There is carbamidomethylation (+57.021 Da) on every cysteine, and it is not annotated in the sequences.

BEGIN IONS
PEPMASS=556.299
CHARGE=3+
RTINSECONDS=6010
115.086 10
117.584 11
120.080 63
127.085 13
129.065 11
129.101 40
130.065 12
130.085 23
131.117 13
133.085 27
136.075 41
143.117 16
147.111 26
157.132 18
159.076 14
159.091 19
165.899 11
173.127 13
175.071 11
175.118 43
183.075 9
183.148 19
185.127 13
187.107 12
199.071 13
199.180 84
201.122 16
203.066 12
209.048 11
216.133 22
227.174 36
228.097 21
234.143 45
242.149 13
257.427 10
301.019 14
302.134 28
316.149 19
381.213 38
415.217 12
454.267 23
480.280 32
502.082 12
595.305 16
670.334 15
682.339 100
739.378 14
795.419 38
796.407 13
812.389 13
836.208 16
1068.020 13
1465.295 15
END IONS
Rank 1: LLASSIDTAISDVFSK, high, 99%
Mods: none
Formula: C74H123N17O26
Monoisotopic mass: 1665.8825 Da
Matched intensity: 62%
Cleavages seen: 8 of 15
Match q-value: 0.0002
Source protein: Metallo-beta-lactamase domain-containing protein (NITMOv2_4524, A0A0K2GIW5)
Residues the ladder does not order: A3-A9
Matched peaks: y1 +K (147.11) | y2 +S (234.14) | y3 +F (381.21) | y4 +V (480.28) | y5 +D (595.31) | y6 +S (682.34) | y7 +I (795.42) | b2 +LL (227.17) | y1-H2O (129.10) | y1-NH3 (130.09) | y2-H2O (216.13) | b5-H2O (454.27) | a2 (199.18) | int. LA-CO (157.13) | int. AS (159.08) | int. SI-CO (173.13) | int. SS (175.07) | int. LA (185.13) | int. SI (201.12) | int. SD (203.07) | int. SDV (302.13) | int. SID (316.15) | int. ISDV (415.22) | F immonium (120.08)

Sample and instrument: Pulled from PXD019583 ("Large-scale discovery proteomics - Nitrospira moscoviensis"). Sampled organism(s): Nitrospira moscoviensis. The protease used was trypsin. Note that the instrument was Q Exactive.